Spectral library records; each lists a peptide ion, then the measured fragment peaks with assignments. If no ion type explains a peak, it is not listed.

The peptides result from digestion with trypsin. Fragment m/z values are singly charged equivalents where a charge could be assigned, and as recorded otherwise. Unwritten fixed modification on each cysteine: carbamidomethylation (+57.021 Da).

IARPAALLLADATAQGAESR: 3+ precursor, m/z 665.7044
101.071 48 imm. Q
102.055 27 imm. E
141.102 26 PA-CO internal
145.097 20 AT-CO internal
155.081 20 AT-H2O internal
157.134 28 a2
159.076 27 AD-CO internal
169.097 34 PA internal
173.092 35 AT internal
175.120 71 y1
185.128 40 b2
187.071 32 AD internal
199.181 38 LL-CO internal
200.103 20 AQ internal
227.176 38 LL internal
240.133 26 PAA internal
262.151 144 y2
300.154 72 LAD internal
341.230 30 b3
391.196 117 y3
413.239 24 LLAD internal
462.231 51 y4
519.253 324 y5
553.342 24 b11 2+
580.358 107 b6
629.303 63 y6-H2O
630.288 107 y6-NH3
647.311 280 y6
693.441 584 b7
718.348 335 y7
778.528 129 a8
806.526 999 b8
819.396 361 y8
872.424 36 y9-H2O
873.411 27 y9-NH3
890.429 183 y9
891.612 50 a9
919.608 149 b9
962.647 29 a10
987.447 75 y10-H2O
990.643 54 b10
1005.460 289 y10
1058.493 64 y11-H2O
1076.496 184 y11
1105.679 119 b11
1171.560 21 y12-H2O
1176.703 34 b12
1189.584 27 y12
Est. probability: 0.99

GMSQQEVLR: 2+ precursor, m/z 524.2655
101.071 64 imm. Q
102.055 34 imm. E
104.053 46 imm. M
112.087 52 imm. R-NH3
158.093 60 y1-NH3
161.074 377 a2
175.119 579 y1
189.069 218 b2
198.087 51 SQ-H2O internal
216.096 73 SQ internal
271.174 52 y2-NH3
276.102 36 b3
288.203 189 y2
387.271 197 y3
516.315 349 y4
626.362 54 y5-H2O
627.347 134 y5-NH3
644.371 804 y5
754.421 127 y6-H2O
755.407 159 y6-NH3
772.432 247 y6
841.449 30 y7-H2O
842.437 105 y7-NH3
859.462 999 y7
Est. probability: 0.99

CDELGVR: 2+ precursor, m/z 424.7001
102.055 493 imm. E
112.087 130 imm. R-NH3
133.043 673 a1
158.092 173 y1-NH3
175.119 905 y1
276.065 310 b2
331.208 999 y3
405.106 258 b3
415.694 190 precursor-H2O 2+
444.293 642 y4
555.327 240 y5-H2O
573.336 847 y5
688.362 786 y6
Est. probability: 0.98

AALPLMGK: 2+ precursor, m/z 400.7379
104.053 178 imm. M
115.087 213 a2
129.102 355 y1-H2O
130.086 187 y1-NH3
143.082 215 b2
147.113 294 y1
186.124 38 y2-H2O
204.134 123 y2
335.174 274 y3
448.261 87 y4
545.311 999 y5
658.394 222 y6
Est. probability: 0.99